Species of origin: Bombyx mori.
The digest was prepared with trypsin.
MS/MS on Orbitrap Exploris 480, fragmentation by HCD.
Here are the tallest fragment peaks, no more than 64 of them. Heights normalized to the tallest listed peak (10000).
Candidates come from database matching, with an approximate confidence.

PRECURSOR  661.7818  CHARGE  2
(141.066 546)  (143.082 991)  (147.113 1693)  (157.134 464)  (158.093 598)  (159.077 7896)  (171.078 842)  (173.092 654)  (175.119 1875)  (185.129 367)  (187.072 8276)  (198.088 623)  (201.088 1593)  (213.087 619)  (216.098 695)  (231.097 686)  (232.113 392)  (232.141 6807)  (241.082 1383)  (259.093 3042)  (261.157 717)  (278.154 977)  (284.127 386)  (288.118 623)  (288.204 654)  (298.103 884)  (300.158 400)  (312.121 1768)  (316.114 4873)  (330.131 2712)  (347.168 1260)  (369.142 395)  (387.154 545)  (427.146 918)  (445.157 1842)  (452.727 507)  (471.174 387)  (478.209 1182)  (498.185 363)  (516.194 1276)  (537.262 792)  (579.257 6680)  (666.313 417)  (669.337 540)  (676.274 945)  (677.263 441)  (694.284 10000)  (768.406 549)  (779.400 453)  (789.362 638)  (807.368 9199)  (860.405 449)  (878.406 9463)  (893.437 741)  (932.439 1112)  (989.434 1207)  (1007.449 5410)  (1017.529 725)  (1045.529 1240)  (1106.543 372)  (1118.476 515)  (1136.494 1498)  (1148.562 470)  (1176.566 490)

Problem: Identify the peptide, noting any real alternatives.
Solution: DAEEALDTMDGR
Probability: 0.99
Close rivals: none in contention

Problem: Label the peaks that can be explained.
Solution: y1 at 175.12; y2 at 232.14; y3 at 347.17; y4 at 478.21; y5 at 579.26; y6 at 694.28; y7 at 807.37; y8 at 878.41; y9 at 1007.45; y10 at 1136.49; b2 at 187.07; b3 at 316.11; b4 at 445.16; b5 at 516.19; y1-NH3 at 158.09; y6-H2O at 676.27; y6-NH3 at 677.26; y7-H2O at 789.36; y9-H2O at 989.43; y10-H2O at 1118.48; b3-H2O at 298.10; b4-H2O at 427.15; b5-H2O at 498.19; a2 at 159.08; a3 at 288.12; int. AL-CO at 157.13; int. AE-CO at 173.09; int. AL at 185.13; int. AE at 201.09; int. EE-CO at 231.10; int. EE-H2O at 241.08; int. EE at 259.09; int. ALD at 300.16; int. AEE-H2O at 312.12; int. AEE at 330.13

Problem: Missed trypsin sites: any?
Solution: It has none.

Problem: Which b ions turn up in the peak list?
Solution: b2, b3, b4 and b5.

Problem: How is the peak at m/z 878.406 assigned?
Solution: Ion y8 is the peak at m/z 878.406: the last 8 residues (ALDTMDGR), charge 1+.